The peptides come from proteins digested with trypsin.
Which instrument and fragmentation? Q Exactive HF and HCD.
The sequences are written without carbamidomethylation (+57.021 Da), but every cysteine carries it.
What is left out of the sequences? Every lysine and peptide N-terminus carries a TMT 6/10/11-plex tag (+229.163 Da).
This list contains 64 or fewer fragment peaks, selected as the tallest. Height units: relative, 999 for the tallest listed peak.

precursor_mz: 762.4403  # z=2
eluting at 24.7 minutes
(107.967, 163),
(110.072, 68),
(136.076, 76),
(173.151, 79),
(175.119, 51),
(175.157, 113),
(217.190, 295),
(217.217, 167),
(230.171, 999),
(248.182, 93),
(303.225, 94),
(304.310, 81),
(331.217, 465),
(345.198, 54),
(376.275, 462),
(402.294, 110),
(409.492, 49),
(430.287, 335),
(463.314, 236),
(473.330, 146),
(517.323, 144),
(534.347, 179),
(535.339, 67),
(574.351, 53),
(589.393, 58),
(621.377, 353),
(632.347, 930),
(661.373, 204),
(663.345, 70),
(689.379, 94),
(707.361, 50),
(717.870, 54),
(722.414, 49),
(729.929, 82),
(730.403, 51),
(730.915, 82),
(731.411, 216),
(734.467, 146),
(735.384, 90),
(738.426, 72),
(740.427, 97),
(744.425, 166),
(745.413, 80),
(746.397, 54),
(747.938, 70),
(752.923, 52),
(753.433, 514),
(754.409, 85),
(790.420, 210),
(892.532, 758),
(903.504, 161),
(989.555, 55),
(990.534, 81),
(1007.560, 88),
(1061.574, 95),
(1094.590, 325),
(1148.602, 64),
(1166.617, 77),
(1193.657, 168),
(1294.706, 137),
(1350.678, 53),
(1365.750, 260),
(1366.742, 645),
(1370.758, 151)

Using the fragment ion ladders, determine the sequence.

Converting the precursor at m/z 762.4403 (2+) to neutral mass gives 1522.866 Da.

y-ion ladder, read starting at the C-terminus, from H2O plus a proton (19.018):
y1 376.275: +357.257 = K(+229.16)
y2 463.314: +87.039 = S
y3 534.347: +71.033 = A
y4 621.377: +87.030 = S
y5 734.467: +113.090 = L/I
y7 892.532: +158.065 = a gap, perhaps A + S, or G + T
y8 1007.560: +115.028 = D
y9 1094.590: +87.030 = S
y10 1193.657: +99.067 = V
Remainder from the last y ion to MH+: 330.22 = T with the terminal +229.16

The b ladder begins at 1.007 (a proton) and is read from the N-terminus:
b1 331.217: +330.210 = T with the terminal +229.16
b2 430.287: +99.070 = V
b3 517.323: +87.036 = S
b4 632.347: +115.024 = D
b5 689.379: +57.032 = G
b6 790.420: +101.041 = T
b7 903.504: +113.084 = L/I
b8 990.534: +87.030 = S
b9 1061.574: +71.040 = A
b10 1148.602: +87.028 = S
MH+ less water exceeds the last b ion by 357.26, corresponding to K(+229.16)

TVSDGTISASK matches; calculated mass 1522.861 Da. Telling L from I takes more than these masses.

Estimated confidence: 0.99
Peak annotations:
mz,ion
230.171,tag ion
303.225,a1
331.217,b1
376.275,y1
402.294,a2
430.287,b2
463.314,y2
517.323,b3
534.347,y3
621.377,y4
632.347,b4
661.373,a5
689.379,b5
734.467,y5
753.433,parent-H2O++
790.420,b6
892.532,y7
903.504,b7
989.555,y8-H2O
990.534,b8
1007.560,y8
1061.574,b9
1094.590,y9
1148.602,b10
1193.657,y10